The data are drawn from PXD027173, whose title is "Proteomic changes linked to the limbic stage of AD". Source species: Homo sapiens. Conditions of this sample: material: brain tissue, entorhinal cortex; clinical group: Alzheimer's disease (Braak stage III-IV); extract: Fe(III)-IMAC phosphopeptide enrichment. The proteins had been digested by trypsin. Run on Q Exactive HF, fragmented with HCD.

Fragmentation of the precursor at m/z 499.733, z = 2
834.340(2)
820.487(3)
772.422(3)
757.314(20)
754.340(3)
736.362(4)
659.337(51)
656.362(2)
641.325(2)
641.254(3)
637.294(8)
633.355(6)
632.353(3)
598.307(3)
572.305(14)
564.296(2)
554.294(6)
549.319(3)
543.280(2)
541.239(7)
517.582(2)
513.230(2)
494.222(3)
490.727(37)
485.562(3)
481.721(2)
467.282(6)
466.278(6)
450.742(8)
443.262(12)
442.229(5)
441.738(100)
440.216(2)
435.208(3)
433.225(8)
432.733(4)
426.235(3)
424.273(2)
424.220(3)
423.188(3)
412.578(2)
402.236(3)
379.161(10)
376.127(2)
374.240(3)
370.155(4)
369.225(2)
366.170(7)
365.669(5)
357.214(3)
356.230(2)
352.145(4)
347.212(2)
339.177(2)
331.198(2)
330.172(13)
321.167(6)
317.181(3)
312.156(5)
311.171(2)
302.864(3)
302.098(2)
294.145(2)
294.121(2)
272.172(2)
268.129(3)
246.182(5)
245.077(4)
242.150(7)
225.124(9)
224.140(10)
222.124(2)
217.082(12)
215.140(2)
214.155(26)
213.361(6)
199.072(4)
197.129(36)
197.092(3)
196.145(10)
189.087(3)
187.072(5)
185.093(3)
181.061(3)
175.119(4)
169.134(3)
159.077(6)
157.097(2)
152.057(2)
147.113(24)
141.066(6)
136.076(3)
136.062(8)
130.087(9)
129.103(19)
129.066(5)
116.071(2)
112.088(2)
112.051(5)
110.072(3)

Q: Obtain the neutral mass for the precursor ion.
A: 997.451 Da, from (m/z − 1.00728) × 2.

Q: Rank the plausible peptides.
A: QLSES[Phospho]QVK
Confidence: 99%
Next best: none in contention

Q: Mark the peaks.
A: 147.113 -> y1+, 246.182 -> y2+, 374.240 -> y3+, 541.239 -> y4+, 757.314 -> y6+, 379.161 -> y6++, 242.150 -> b2+, 129.103 -> y1-H2O+, 130.087 -> y1-NH3+, 356.230 -> y3-H2O+, 357.214 -> y3-NH3+, 443.262 -> y4-H3PO4+, 572.305 -> y5-H3PO4+, 659.337 -> y6-H3PO4+, 330.172 -> y6-H3PO4++, 370.155 -> y6-H2O++, 772.422 -> y7-H3PO4+, 224.140 -> b2-H2O+, 225.124 -> b2-NH3+, 311.171 -> b3-H2O+, 312.156 -> b3-NH3+, 440.216 -> b4-H2O+, 834.340 -> b7-H2O+, 214.155 -> a2+, 450.742 -> p-H3PO4++, 490.727 -> p-H2O++, 189.087 -> SE-CO internal, 199.072 -> SE-H2O internal, 217.082 -> SE internal

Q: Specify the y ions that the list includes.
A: y1, y2, y3, y4 and y6.